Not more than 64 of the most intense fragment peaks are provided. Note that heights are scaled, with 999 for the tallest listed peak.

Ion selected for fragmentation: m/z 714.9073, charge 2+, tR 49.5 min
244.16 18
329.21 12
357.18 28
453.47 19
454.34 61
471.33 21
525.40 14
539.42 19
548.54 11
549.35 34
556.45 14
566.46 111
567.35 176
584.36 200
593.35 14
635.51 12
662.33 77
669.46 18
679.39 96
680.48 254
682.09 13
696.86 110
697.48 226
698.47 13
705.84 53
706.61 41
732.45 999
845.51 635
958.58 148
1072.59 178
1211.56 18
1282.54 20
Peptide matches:
#1 TAALNIIPSTTGAAK (secure, 99%)
Monoisotopic mass: 1427.7984 Da
Cleavages seen: 6 of 14
Neutral mass: 1427.800 Da
Fragment annotation: 732.45 y8, 845.51 y9, 958.58 y10, 1072.59 y11, 244.16 b3, 357.18 b4, 471.33 b5, 584.36 b6, 697.48 b7, 1282.54 b14, 454.34 b5-NH3, 566.46 b6-H2O, 567.35 b6-NH3, 679.39 b7-H2O, 680.48 b7-NH3, 705.84 prec-H2O^2+, 698.47 b7 isotope

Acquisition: Sample details: organism: Lentimonas sp; material: cells; extract: soluble proteins, in-gel tryptic digest. The sample was digested using trypsin. Instrument: LTQ Orbitrap, CID. Fragment masses are of low resolution, good to about 0.5 m/z.